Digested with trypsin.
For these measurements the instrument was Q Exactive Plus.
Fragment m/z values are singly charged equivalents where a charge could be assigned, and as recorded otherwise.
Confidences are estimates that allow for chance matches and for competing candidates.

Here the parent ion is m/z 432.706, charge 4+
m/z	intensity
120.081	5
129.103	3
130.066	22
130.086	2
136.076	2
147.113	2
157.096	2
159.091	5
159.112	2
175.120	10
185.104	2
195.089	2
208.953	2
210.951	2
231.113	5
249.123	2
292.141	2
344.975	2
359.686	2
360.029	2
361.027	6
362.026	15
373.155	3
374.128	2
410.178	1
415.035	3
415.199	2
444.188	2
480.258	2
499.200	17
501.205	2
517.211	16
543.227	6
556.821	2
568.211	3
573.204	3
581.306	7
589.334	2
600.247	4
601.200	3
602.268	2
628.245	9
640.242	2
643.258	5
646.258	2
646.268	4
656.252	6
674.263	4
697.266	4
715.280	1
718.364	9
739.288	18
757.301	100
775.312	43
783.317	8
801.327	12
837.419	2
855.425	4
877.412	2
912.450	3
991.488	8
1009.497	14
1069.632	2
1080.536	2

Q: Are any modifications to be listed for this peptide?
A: Nope.

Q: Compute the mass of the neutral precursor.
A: Result 1726.795 Da; calc: (m/z − 1.00728) × 4.

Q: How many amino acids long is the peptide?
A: The peptide has 15 residues.

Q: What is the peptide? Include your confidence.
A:
  QFDAWAPGHHTGTFR: 0.99

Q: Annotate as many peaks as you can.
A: F immonium = 120.081, W immonium = 159.091, y1 = 175.120, y6²⁺ = 359.686, b3-H2O = 373.155, b4-H2O = 444.188, y4 = 480.258, y5 = 581.306, y6 = 718.364, y7-H2O = 837.419, y7 = 855.425, y8 = 912.450, y9-H2O = 991.488, y9 = 1009.497, y10 = 1080.536

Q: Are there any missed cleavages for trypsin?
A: There are none.

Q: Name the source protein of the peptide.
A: Diaminobutyrate--2-oxoglutarate transaminase (DN595_09160, A0AB37VMP6), residues 308 to 322; the same sequence is also encoded elsewhere (other genes: 6).

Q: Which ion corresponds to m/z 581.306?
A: m/z 581.306, ion y5, the last 5 residues (TGTFR), charge 1+.